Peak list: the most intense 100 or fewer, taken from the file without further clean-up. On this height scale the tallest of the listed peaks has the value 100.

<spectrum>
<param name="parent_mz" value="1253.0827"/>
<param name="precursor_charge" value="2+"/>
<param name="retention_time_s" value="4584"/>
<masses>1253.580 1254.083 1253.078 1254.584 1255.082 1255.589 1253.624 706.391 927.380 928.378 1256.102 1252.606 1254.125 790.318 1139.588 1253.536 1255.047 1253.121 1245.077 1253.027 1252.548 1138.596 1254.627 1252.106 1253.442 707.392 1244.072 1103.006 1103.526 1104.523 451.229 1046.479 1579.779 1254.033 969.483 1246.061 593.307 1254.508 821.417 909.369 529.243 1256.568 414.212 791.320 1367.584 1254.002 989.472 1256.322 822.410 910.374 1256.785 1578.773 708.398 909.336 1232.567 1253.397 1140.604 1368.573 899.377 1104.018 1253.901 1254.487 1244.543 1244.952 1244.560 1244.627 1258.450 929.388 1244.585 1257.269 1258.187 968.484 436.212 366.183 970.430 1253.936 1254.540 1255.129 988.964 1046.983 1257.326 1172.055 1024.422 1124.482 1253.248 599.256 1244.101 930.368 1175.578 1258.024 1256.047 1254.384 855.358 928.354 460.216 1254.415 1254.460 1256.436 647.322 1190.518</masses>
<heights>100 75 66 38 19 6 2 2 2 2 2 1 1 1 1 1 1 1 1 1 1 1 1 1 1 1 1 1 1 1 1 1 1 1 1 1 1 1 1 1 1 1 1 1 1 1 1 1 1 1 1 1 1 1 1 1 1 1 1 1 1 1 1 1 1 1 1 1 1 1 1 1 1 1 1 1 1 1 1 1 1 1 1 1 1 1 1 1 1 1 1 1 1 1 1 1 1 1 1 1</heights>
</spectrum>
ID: YHIDC[+57.0215]THPVEDGIFDLAAFER
Confidence: firm, 99%
Modifications: carbamidomethylation on C5
Formula: C112H161N29O35S
Calculated mass: 2504.1431 Da
Precursor mass error: +3.1 ppm
Matched intensity: 23%
Bond coverage: 12 of 20
Observed mass: 2504.151 Da
Order not fixed by the main ion series: Y1-H2, C5-T6, V9-D11, G12-I13, F19-R21
Peak identities: 414.212 = b3, 451.229 = y3, 529.243 = b4, 593.307 = y5, 706.391 = y6, 707.392 = y6+i, 708.398 = y6+2i, 790.318 = b6, 791.320 = b6+i, 821.417 = y7, 909.369 = b7-18, 910.374 = b7-18+i, 927.380 = b7, 928.378 = b7+i, 929.388 = b7+2i, 968.484 = y8, 988.964 = y17^2, 989.472 = y17^2+i, 1024.422 = b8, 1046.479 = y18^2, 1046.983 = y18^2+i, 1103.006 = y19^2, 1138.596 = y10, 1244.072 = precursor-18^2, 1244.543 = precursor-17^2, 1253.078 = precursor^2, 1367.584 = b11, 1578.773 = y14, 1579.779 = y14+i

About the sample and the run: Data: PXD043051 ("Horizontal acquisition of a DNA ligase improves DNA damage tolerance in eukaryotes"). The biological source of the sample is Adineta vaga. Sample conditions: material: whole animal soluble protein extract. The digestion used trypsin. The experiment used timsTOF Pro as its mass spectrometer.